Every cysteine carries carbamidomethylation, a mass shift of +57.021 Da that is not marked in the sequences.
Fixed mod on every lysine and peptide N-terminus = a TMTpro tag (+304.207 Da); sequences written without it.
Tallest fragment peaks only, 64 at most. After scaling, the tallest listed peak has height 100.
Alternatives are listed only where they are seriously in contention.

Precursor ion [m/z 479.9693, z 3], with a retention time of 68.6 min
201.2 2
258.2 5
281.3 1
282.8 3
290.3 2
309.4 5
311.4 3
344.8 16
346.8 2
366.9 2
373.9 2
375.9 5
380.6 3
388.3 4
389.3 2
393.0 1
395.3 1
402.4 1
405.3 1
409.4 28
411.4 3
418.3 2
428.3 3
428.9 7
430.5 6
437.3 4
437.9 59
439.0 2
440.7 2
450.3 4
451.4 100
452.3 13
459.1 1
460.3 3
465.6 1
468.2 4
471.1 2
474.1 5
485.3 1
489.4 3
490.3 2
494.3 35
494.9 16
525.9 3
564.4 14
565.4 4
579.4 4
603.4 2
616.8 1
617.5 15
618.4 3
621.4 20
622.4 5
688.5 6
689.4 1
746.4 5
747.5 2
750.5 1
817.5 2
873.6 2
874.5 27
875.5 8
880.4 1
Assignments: y1 +K = 451.4, y2 +L = 564.4, y2++ = 282.8, y3 +G = 621.4, y4 +E = 750.5, y4++ = 375.9, y5++ +A = 411.4, b2 +IA = 489.4, b3 +Q = 617.5, b4 +A = 688.5, b4++ = 344.8, b5 +E = 817.5, b5++ = 409.4, b6 +G = 874.5, b6++ = 437.9, b7++ +L = 494.3, y3-H2O = 603.4, y1 iso1 = 452.3, y2 iso1 = 565.4, b3 iso1 = 618.4, y3 iso1 = 622.4, b4 iso1 = 689.4, b6 iso1 = 875.5
Proposed peptide: IAQAEGLK (prob. 0.99)
Calculated mass: 1436.8848 Da; Explained intensity: 76%; Cleavages seen: 6 of 7; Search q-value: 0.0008; Source protein: Histidine triad nucleotide binding protein 2 (Hint2, D4AB01); Position in protein: 147-154; Residues whose order the peaks leave open: I1-A2

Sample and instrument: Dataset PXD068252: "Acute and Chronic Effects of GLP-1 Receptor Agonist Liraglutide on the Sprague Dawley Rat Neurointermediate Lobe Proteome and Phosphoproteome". The sample analysed here came from Rattus norvegicus. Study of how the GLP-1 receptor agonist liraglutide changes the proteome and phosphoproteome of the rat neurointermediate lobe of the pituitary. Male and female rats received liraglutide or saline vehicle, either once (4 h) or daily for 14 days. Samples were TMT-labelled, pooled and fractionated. Sample conditions: material: neurointermediate lobe of pituitary; strain: Sprague Dawley; fraction: 10. The enzyme used for digestion was trypsin. Fragmentation was carried out by CID, with Orbitrap Fusion Lumos as the instrument. Fragments were measured at unit resolution, so match them within 0.5 m/z.